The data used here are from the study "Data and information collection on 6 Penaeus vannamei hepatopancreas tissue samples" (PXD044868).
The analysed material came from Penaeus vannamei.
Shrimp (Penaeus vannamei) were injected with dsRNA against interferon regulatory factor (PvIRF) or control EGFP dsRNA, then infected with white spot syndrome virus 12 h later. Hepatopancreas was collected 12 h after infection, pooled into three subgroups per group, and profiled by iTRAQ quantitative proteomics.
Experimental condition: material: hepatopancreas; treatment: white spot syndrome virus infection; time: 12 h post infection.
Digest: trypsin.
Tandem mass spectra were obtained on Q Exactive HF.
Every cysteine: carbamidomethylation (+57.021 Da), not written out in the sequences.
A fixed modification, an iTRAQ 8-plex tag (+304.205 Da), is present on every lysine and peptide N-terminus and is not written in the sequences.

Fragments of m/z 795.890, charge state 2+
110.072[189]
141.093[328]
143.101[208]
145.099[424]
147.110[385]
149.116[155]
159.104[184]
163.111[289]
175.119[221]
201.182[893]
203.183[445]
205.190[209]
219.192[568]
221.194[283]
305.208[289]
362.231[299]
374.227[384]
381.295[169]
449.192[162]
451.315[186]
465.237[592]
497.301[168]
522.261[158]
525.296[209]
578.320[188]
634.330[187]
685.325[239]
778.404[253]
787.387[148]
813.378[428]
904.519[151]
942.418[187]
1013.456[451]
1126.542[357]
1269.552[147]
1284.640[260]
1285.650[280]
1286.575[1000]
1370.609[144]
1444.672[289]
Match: CIAEHQVCNR 99%
Modifications: only the fixed ones | Chemical formula: C57[13C]7H107N22[15N]O20S2 | Explained intensity: 26% | Order not shown by the fragments: H5-Q6, C8-N9
Fragment assignments: 175.119 -> y1+; 449.192 -> y3+; 813.378 -> y6+; 942.418 -> y7+; 1013.456 -> y8+; 1126.542 -> y9+; 465.237 -> b1+; 578.320 -> b2+; 778.404 -> b4+; 522.261 -> b6++; 110.072 -> immonium H